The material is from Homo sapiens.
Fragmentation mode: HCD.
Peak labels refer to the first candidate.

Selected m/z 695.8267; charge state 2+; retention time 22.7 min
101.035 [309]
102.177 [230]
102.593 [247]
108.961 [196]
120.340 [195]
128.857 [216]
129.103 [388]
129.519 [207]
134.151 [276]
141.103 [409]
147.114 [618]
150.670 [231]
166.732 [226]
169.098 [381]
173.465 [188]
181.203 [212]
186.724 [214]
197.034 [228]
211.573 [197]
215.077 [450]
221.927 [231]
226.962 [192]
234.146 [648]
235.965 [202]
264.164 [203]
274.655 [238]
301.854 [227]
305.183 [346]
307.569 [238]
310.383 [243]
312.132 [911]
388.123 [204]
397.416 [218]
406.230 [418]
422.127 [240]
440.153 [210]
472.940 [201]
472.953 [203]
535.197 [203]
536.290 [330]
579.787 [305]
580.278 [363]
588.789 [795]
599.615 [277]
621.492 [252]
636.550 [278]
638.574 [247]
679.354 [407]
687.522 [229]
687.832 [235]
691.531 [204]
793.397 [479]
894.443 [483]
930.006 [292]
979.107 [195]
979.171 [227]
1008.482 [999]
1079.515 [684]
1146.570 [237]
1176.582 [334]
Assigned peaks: 101.035 b1, 129.103 y1-H2O, 141.103 internal-PA-CO, 147.114 y1, 169.098 internal-PA, 215.077 b2, 234.146 y2, 305.183 y3, 312.132 b3, 406.230 y4, 579.787 y11-H2O++, 580.278 y11-NH3++, 588.789 y11++, 679.354 y6, 793.397 y7, 894.443 y8, 1008.482 y9, 1079.515 y10, 1176.582 y11
Match: (+43.01)-GNPANTNC(+57.02)LTASK
Match confidence: 99%
Molecular formula: C54H91N19O22S | Calculated mass: 1389.6307 Da | Precursor error: +5.9 ppm | Cleavages seen: 11 of 12 | From protein: Malate dehydrogenase, cytoplasmic (MDH1, P40925) | Residues: 130-142 | Protein's organism: Homo sapiens | Measured neutral mass: 1389.639 Da